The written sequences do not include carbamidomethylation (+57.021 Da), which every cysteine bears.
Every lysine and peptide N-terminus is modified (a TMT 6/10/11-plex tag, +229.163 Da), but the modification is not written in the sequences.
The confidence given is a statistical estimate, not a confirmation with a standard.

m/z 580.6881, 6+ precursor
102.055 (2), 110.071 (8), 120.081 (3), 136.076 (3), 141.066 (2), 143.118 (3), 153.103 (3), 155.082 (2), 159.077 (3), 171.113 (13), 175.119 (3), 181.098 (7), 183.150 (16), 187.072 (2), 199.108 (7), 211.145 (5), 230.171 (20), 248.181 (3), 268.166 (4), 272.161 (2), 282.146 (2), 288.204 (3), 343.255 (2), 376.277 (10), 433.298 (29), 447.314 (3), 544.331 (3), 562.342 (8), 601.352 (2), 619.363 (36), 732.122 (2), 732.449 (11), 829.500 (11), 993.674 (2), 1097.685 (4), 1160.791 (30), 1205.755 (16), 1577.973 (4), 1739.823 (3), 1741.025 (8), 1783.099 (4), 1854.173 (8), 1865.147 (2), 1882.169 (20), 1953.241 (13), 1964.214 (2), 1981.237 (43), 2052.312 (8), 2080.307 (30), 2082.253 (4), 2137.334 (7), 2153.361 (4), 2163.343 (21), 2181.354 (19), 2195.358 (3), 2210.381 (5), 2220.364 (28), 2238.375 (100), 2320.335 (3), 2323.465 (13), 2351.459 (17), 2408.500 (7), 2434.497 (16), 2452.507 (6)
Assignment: LKHRPDGKYVVVTGITPTPLGEGK - 99%
Modifications: only the fixed ones
Formula: C148[13C]16H272N36[15N]4O41
Theoretical neutral mass: 3478.0847 Da
Backbone bonds with an ion: 17 of 23
Order not fixed by the main ion series: K2-R4, P5-D6, G7-Y9, P17-T18
Peak labels: b14 2238.375, b11 1981.237, y4 619.363, b12 2080.307, y2 433.298, b14-H2O 2220.364, b13-H2O 2163.343, b10 1882.169, cleaved tag 230.171, b13 2181.354, b15 2351.459, b6 1205.755, int(PL-CO) 183.150, b16-H2O 2434.497, a11 1953.241, a15 2323.465, int(GI) 171.113, y6 829.500, y5 732.449, y1 376.277, a12 2052.312, y3 562.342, a10 1854.173, immonium H 110.071, int(TP-H2O) 181.098, int(TP) 199.108, b16 2452.507, int(PL) 211.145, a14 2210.381, a13 2153.361, b9 1783.099, int(PLG) 268.166, int(TG) 159.077, immonium Y 136.076, y3-H2O 544.331, int(GI-CO) 143.118, int(GE) 187.072, immonium E 102.055, int(TG-H2O) 141.066, y4-H2O 601.352, b11-NH3 1964.214, b1 343.255, b4 993.674, int(TGI) 272.161, b10-NH3 1865.147

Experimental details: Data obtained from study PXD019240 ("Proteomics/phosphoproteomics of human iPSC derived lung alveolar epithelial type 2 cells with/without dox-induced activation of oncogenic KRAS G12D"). Biological source: Homo sapiens. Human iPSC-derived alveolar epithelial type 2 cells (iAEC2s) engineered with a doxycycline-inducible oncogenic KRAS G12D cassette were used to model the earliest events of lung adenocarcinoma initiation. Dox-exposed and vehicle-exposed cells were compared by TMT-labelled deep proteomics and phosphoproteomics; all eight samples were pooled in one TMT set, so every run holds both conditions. Experimental condition: strain: iPSC line with NKX2-1 GFP and SFTPC tdTomato reporters; material: iPSC-derived alveolar epithelial type 2 cells; genotype: doxycycline-inducible KRAS G12D in AAVS1; extract: whole proteome; tmt mix: doxycycline vs vehicle. Proteins were digested with trypsin. The instrument was Q Exactive HF-X. These are deconvoluted peaks, so an ion of higher charge, the precursor included, can appear at its 1+ m/z.